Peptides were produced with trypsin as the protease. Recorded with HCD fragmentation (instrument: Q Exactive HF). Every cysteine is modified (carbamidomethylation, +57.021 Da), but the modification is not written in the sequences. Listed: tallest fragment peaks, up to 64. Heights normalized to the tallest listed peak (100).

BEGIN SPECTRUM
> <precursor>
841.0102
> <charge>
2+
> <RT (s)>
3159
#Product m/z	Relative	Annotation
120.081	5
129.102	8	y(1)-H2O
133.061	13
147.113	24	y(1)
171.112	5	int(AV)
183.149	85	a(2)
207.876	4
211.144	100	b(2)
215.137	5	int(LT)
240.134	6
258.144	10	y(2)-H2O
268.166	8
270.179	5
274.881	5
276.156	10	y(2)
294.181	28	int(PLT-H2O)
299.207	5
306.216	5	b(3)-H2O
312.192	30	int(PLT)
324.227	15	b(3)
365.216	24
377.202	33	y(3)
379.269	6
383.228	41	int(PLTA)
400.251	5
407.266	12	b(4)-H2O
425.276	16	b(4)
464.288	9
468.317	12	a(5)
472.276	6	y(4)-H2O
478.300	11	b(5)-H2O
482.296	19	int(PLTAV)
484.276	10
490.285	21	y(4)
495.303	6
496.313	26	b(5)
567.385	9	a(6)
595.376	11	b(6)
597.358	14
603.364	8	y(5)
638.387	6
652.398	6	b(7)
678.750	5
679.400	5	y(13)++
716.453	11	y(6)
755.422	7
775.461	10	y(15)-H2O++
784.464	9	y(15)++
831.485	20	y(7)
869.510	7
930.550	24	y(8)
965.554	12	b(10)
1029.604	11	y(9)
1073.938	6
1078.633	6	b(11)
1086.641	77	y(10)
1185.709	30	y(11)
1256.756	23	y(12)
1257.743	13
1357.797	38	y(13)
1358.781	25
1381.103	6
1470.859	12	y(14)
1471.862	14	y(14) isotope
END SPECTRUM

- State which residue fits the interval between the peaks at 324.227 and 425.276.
  The gap is 101.049, which matches threonine (T), residue mass 101.048.

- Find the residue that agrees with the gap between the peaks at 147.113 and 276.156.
  Observed 129.043, residue mass 129.043, matched to glutamate (E).

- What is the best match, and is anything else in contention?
  LPLTAVGVVDLIITEK
P(correct): 0.99
Also possible: n/a

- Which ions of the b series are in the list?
  b2, b3, b4, b5, b6, b7, b10 and b11.